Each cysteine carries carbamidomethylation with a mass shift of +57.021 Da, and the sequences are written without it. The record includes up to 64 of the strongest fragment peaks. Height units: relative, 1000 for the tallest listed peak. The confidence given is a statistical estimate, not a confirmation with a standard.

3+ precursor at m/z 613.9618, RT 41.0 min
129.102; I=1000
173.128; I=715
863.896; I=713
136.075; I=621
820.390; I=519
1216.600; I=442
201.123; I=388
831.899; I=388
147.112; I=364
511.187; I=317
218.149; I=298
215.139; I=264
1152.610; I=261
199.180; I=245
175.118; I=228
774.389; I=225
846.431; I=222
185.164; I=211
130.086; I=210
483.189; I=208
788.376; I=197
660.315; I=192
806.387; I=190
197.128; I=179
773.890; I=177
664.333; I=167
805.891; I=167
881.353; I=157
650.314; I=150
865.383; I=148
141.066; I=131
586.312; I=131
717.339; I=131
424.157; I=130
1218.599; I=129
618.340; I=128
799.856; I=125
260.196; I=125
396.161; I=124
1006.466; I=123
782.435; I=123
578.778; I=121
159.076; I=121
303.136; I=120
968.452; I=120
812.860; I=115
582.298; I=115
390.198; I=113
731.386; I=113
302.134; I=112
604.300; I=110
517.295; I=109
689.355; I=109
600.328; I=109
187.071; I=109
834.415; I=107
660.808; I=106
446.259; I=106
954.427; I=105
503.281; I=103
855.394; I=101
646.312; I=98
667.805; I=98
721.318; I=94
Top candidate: ISGDNHPICPVM[+15.9949]LGDAK
How sure: 99%
PTMs: oxidation on M12
Formula: C77H126N22O26S2
Calculated mass: 1838.8655 Da
Precursor error: -1.1 ppm
Backbone bonds with an ion: 11 of 16
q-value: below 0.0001
From protein: 2-amino-3-ketobutyrate coenzyme A ligase, mitochondrial (100121329, A0A7M7G9W3)
Residues: 333-349
Species: Nasonia vitripennis
Observed mass: 1838.864 Da
Labelled peaks:
147.112  y1
218.149  y2
390.198  y4
503.281  y5
650.314  y6
846.431  y8
1006.466  y9
1216.600  y11
863.896  y16++
201.123  b2
721.318  b7
834.415  b8
129.102  y1-H2O
130.086  y1-NH3
782.435  y8-CH4SO
1152.610  y11-CH4SO
831.899  y16-CH4SO++
717.339  b13-NH3++
173.128  a2
424.157  int GDNH

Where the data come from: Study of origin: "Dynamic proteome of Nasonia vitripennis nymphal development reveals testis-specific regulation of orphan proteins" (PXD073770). The sample is from Nasonia vitripennis. Protease: trypsin. The data come from Q Exactive HF.